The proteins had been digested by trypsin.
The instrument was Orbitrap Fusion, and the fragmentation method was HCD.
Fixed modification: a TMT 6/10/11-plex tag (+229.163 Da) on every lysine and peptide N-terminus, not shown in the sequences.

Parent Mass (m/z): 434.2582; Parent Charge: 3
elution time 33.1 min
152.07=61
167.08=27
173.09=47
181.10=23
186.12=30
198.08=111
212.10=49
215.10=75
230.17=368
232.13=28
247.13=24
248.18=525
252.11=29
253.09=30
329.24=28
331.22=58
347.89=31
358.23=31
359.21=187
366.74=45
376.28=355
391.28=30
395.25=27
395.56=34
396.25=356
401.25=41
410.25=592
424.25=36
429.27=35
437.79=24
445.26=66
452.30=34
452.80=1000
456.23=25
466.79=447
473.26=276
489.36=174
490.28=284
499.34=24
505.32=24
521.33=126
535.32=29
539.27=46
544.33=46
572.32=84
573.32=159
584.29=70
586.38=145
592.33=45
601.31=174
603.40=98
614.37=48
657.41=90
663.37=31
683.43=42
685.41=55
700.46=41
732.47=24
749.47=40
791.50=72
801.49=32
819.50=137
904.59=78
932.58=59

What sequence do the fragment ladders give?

Charge 3+ and m/z 434.2582 put the neutral mass of the precursor at 1299.753 Da.

y ladder from the C-terminus, baseline water + proton = 19.018:
y1 376.28: +357.26 = K(+229.16)
y2 489.36: +113.08 = L/I
y3 603.40: +114.04 = N
y4 700.46: +97.06 = P
Delta (MH+ - last y): 600.30 = an unresolved gap

Take a proton (1.007) as the start and read the b series from the N-terminus:
b1 359.21: +358.20 = E with the terminal +229.16
b2 473.26: +114.05 = N
b3 601.31: +128.05 = Q

Spectrum assigned to ENQPNLK (calc. 1299.755 Da). Telling L from I takes more than these masses.

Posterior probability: 99%
Peak labels:
ion	m/z
tag ion	230.17
a1	331.22
b1	359.21
y1	376.28
a2	445.26
b2-NH3	456.23
b2	473.26
y2	489.36
a3	573.32
b3-NH3	584.29
y3-NH3	586.38
b3	601.31
y3	603.40
y4-NH3	683.43
y4	700.46